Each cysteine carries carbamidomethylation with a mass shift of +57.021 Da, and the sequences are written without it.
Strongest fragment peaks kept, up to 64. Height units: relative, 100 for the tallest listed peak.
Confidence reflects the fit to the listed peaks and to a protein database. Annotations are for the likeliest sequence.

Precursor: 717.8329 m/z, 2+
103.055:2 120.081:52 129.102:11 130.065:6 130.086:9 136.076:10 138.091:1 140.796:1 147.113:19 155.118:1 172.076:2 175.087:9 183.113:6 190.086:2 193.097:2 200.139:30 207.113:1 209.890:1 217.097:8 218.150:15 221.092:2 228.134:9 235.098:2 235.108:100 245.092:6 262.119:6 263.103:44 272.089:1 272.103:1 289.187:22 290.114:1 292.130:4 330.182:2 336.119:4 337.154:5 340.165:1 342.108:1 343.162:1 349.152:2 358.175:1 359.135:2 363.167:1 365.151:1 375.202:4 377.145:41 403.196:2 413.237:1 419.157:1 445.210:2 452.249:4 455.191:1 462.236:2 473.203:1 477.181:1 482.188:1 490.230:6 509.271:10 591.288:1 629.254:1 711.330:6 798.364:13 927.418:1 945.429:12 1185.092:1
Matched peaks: 147.113: y1 +K; 218.150: y2 +A; 289.187: y3 +A; 452.249: y4 +Y; 509.271: y5 +G; 711.330: y7 +SD; 798.364: y8 +S; 945.429: y9 +F; 263.103: b2 +DF; 377.145: b3 +N; 490.230: b4 +L; 129.102: y1-H2O; 130.086: y1-NH3; 200.139: y2-H2O; 927.418: y9-H2O; 245.092: b2-H2O; 359.135: b3-H2O; 473.203: b4-NH3; 235.108: a2; 349.152: a3; 462.236: a4; 193.097: GY-CO internal; 221.092: GY internal; 228.134: NL internal; 262.119: FN internal; 292.130: GYA internal; 336.119: DGY internal; 363.167: GYAA internal; 375.202: FNL internal; 120.081: Imm-F; 136.076: Imm-Y
Proposed peptide: DFNLFSSDGYAAK
Probability: 99%
Also possible: none
PTMs: none
Chemical formula: C65H91N15O22
Calculated mass: 1433.6463 Da
Mass error: +3.4 ppm
Matched intensity: 86%
Bonds covered: 10 of 12
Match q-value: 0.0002
Order taken from the database: D1-F2, S7-D8

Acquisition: Proteolysis: trypsin. Note that the data were acquired on Q Exactive with HCD fragmentation.